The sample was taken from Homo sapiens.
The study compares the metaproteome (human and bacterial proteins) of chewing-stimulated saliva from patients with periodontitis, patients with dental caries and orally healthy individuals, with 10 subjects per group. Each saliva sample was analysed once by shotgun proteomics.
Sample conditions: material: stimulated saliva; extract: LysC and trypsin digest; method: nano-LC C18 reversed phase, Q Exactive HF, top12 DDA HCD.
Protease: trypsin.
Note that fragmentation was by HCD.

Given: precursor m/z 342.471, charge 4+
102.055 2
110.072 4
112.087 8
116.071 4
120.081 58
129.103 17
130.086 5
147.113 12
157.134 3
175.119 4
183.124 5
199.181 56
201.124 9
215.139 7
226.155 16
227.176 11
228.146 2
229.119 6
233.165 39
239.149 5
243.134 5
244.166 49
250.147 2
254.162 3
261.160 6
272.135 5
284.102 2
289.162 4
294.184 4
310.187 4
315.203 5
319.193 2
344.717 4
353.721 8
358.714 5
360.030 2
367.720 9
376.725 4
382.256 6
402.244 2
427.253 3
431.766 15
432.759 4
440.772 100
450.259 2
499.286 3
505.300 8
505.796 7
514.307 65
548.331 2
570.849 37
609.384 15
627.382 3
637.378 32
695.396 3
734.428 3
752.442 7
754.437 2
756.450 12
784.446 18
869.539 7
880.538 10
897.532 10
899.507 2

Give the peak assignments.
147.113,y1
244.166,y2
315.203,y3
499.286,y5
250.147,y5^2+
627.382,y6
880.538,y8
440.772,y8^2+
294.184,y8^3+
514.307,y9^2+
570.849,y10^2+
227.176,b2
129.103,y1-H2O
130.086,y1-NH3
226.155,y2-H2O
431.766,y8-H2O^2+
505.300,y9-H2O^2+
505.796,y9-NH3^2+
199.181,a2
233.165,internal LF-CO
254.162,internal PR
261.160,internal LF
382.256,internal PRK
637.378,internal PRKPSA
112.087,immonium R-NH3
120.081,immonium F

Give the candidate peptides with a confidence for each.
LILFPRKPSAPK
Estimated probability: 0.99

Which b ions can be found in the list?
b2.

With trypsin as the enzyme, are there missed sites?
No cut occurred after R6, so the count is 1.